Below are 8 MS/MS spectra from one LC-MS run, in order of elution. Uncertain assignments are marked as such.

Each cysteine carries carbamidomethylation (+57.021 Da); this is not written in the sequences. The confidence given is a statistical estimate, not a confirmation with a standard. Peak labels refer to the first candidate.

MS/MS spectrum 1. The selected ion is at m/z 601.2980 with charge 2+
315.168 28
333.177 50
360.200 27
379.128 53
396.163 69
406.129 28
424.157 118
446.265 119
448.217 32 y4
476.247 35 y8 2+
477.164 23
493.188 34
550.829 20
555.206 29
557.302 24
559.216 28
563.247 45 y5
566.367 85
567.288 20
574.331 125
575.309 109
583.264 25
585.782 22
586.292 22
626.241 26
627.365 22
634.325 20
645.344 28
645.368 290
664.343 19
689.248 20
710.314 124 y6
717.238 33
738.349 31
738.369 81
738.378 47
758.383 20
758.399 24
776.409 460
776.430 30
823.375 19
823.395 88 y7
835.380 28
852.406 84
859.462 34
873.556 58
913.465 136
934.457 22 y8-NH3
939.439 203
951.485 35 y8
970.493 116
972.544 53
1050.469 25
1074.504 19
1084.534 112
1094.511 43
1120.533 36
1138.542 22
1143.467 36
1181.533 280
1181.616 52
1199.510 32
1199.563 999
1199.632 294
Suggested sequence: SYKIFDESGR
Est. probability: 90%
Lower-ranked matches: none
Molecular formula: C53H80N14O18; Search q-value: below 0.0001; Taxon: Chryseobacterium nematophagum; Order taken from the database: S1-Y2, E7-R10

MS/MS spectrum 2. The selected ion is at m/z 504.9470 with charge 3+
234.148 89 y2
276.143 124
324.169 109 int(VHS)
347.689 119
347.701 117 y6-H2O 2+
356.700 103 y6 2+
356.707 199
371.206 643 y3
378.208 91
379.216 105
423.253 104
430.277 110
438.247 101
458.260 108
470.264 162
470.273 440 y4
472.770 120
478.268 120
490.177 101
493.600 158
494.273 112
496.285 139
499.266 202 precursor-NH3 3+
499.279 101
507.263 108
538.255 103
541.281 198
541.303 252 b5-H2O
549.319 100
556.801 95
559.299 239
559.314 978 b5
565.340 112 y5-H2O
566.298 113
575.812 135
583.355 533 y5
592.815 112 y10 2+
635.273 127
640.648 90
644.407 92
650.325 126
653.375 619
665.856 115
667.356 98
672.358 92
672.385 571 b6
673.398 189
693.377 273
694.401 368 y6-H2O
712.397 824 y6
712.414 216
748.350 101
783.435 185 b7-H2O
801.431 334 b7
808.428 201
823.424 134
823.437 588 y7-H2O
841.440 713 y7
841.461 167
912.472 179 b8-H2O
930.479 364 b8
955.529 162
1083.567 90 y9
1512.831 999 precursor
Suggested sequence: KSLTELEELVHSK
Est. probability: 99%
Lower-ranked matches: none
Molecular formula: C66H113N17O23; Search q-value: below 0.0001; Taxon: Chryseobacterium nematophagum; Order taken from the database: K1-L3, S12-K13

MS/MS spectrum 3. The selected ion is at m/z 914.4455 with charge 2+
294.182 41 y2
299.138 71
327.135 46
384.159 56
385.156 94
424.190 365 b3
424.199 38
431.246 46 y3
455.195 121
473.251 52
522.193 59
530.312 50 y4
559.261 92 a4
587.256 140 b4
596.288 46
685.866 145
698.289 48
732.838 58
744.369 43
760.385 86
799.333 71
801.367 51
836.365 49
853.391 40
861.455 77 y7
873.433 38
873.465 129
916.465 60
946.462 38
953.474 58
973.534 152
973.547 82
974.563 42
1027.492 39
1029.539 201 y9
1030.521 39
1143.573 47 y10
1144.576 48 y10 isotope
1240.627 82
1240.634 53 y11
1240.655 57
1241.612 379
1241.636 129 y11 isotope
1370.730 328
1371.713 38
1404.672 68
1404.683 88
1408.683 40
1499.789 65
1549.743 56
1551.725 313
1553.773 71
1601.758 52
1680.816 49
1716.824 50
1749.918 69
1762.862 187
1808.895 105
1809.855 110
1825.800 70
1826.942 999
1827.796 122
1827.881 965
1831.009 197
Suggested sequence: YIM[Oxidation]YPNPATETVHFK at M+1
Est. probability: 90%
Lower-ranked matches: none
Molecular formula: C85H123N19O24S; Order taken from the database: Y1-M3, P7-A8, T9-T11, F14-K15

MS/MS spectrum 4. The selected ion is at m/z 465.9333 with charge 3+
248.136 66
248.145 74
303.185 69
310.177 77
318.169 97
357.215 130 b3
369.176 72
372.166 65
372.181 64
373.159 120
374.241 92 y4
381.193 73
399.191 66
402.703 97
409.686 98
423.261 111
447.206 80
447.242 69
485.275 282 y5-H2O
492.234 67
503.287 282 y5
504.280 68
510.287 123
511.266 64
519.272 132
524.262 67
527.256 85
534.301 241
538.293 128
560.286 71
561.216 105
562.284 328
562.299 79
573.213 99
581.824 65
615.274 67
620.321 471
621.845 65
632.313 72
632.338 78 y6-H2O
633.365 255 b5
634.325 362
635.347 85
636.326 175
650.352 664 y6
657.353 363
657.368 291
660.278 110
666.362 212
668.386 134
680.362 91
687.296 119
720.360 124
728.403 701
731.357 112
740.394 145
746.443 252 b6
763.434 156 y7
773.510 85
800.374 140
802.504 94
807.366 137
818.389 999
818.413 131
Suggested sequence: VKELYIFEGLGK
Est. probability: 90%
Lower-ranked matches: none
Molecular formula: C67H106N14O18; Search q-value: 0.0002; Taxon: Chryseobacterium nematophagum; Order taken from the database: V1-E3, L4-Y5, G9-K12

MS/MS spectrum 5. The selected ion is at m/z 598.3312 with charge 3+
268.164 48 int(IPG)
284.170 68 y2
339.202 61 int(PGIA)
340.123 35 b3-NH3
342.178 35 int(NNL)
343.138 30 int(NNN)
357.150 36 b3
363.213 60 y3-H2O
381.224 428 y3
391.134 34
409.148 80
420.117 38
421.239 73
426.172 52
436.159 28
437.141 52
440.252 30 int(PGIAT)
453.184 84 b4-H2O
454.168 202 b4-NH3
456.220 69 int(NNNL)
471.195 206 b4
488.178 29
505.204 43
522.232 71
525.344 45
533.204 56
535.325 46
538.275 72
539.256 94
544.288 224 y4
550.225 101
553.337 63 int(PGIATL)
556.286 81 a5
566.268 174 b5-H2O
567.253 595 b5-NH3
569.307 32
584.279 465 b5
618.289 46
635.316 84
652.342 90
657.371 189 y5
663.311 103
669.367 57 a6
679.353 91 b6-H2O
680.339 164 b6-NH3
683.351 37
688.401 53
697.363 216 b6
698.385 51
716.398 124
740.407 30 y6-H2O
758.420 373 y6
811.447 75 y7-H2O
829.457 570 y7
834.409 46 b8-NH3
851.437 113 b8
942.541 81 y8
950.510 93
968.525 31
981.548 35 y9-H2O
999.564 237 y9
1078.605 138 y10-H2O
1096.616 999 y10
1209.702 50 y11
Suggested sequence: QNNNLIPGIATLYPHK
Est. probability: 99%
Lower-ranked matches: none
Molecular formula: C81H129N23O23; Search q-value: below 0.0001; Taxon: Chryseobacterium nematophagum; Order taken from the database: Q1-N3, H15-K16

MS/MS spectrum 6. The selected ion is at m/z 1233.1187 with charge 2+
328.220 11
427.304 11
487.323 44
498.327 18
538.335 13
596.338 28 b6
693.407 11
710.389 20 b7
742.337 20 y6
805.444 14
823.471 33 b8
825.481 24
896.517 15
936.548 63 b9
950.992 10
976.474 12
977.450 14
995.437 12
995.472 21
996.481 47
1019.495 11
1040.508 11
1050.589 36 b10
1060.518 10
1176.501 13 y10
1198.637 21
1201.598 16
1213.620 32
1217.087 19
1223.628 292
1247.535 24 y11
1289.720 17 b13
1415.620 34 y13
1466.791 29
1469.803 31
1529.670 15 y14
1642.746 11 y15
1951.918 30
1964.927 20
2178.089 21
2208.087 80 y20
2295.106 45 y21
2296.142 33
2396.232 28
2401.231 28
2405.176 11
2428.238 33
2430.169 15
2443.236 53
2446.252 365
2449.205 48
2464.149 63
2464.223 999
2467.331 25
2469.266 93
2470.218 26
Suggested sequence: VASPQLNIINPAAGMM[Oxidation]VYDTTSR
Est. probability: 45%
Lower-ranked matches: VASPQLNIINPAAGM[Oxidation]MVYDTTSR (40%)

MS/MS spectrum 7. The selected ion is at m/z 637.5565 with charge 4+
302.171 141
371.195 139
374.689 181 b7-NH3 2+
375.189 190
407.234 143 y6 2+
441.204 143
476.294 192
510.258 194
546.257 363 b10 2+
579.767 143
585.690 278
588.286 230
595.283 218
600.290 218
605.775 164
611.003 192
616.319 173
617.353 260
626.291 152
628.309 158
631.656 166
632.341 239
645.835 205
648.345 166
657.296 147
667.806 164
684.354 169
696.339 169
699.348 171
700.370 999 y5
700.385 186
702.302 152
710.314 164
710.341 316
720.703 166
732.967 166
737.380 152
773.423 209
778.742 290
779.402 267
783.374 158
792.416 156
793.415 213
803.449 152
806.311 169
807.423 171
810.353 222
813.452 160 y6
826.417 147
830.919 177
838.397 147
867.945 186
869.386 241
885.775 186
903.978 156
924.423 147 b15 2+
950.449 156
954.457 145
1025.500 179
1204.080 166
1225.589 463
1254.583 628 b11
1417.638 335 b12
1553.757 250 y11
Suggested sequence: DIHGDKVNDPYYWMIDYFKK
Est. probability: 90%
Lower-ranked matches: none
Molecular formula: C120H167N27O33S; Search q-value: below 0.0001; Order taken from the database: D1-D9, W13-M14, D16-K20

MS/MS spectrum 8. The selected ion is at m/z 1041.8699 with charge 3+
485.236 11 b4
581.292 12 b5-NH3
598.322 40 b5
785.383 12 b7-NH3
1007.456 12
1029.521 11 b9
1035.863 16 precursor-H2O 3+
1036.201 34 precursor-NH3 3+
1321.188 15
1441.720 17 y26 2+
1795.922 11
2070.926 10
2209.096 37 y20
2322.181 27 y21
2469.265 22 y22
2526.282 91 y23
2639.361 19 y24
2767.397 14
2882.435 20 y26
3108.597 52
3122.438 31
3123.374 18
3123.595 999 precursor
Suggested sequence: QINELGFINENFVHSNNNPSGILNIPTK
Est. probability: 90%
Lower-ranked matches: none
Molecular formula: C138H215N39O44; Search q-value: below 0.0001; Taxon: Chryseobacterium nematophagum; Order taken from the database: Q1-I2, N3-E4, E10-K28

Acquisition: This sample is of Chryseobacterium nematophagum origin. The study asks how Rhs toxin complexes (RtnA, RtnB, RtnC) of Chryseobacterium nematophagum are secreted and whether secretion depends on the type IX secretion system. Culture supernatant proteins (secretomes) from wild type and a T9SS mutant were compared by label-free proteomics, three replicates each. Sample details: material: culture supernatant (secreted proteins); genotype: wild type; time: overnight culture; extract: TCA precipitation. Proteins were digested with trypsin. Spectra from timsTOF HT.